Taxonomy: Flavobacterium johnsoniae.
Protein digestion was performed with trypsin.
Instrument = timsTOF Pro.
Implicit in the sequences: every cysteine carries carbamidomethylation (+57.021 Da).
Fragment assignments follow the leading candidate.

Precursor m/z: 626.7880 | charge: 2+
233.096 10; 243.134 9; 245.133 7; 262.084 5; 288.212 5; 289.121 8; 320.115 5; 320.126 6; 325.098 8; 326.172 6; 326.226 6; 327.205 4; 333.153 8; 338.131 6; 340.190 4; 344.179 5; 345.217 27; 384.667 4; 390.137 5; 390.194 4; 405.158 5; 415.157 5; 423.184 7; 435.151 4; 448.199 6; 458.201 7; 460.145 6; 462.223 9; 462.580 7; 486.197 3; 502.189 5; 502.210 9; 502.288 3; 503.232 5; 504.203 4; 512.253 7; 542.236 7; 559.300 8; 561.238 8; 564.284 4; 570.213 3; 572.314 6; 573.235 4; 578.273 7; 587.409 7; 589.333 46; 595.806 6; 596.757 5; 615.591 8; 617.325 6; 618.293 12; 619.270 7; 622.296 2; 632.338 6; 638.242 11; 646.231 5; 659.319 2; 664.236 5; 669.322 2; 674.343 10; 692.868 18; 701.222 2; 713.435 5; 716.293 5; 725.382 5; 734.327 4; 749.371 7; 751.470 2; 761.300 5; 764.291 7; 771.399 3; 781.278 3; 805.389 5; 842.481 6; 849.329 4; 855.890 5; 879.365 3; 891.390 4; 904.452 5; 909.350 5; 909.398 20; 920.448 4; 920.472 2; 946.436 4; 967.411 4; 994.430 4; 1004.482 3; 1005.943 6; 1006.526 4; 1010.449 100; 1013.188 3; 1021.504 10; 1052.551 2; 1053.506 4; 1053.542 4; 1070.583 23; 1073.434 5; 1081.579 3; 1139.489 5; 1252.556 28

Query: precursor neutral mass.
Mass (neutral) 1251.561 Da, computed as (m/z − 1.00728) × 2.

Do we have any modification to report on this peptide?
The answer is no.

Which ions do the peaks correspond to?
243.13 -> b2; 326.17 -> b3-H2O; 327.21 -> y3-H2O; 344.18 -> b3; 345.22 -> y3; 405.16 -> int(CPF); 486.20 -> b4-H2O; 502.21 -> int(CPFP); 504.20 -> b4; 561.24 -> y9-H2O++; 572.31 -> y5-NH3; 589.33 -> y5; 646.23 -> b5-H2O; 664.24 -> b5; 749.37 -> y6; 761.30 -> b6; 891.39 -> y7-H2O; 909.40 -> y7; 1010.45 -> y8; 1139.49 -> y9

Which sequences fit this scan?
LETCCPFPTK
Certainty: firm

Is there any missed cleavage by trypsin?
None were missed.